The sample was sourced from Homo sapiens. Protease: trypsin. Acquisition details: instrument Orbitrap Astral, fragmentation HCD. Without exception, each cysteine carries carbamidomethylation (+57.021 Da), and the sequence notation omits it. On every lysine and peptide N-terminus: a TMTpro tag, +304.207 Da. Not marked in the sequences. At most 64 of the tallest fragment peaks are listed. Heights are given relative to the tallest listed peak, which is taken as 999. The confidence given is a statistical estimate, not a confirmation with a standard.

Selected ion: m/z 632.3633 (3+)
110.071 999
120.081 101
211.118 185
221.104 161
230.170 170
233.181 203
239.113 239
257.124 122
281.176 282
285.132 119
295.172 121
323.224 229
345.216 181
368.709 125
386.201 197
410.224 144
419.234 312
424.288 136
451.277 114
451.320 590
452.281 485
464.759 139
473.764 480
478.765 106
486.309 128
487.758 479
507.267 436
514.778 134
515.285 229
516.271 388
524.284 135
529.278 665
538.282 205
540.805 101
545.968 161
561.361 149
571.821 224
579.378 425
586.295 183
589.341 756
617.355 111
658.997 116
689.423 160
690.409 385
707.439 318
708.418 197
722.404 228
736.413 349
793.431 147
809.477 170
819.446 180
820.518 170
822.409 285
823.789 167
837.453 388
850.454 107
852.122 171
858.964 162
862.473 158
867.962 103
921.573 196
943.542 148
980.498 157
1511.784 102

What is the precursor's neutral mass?
Subtract 1.00728 from the m/z and multiply the result by 3: 1894.068 Da.

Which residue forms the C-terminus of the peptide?
Lysine, symbol K.

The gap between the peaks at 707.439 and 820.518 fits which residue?
The separation is 113.079, consistent with leucine or isoleucine (L/I) at residue mass 113.084.

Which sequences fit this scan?
- FHFTHTIQQK - 0.99

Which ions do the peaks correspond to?
110.071 H immonium; 589.341 b2; 529.278 b6-H2O^2; 451.320 y1; 452.281 b1; 487.758 b5^2; 579.378 y2; 837.453 b4; 690.409 y3-NH3; 736.413 b3; 707.439 y3; 419.234 b4^2; 239.113 int. TH; 722.404 y9^2; 571.821 y7-NH3^2; 538.282 b6^2; 708.418 a3; 921.573 y5; 211.118 int. TH-CO; 819.446 b4-H2O; 820.518 y4; 221.104 int. TH-H2O; 689.423 y3-H2O; 410.224 b4-H2O^2; 424.288 a1; 368.709 b3^2; 257.124 int. QQ; 295.172 b2^2; 285.132 int. HF; 478.765 b5-H2O^2; 120.081 F immonium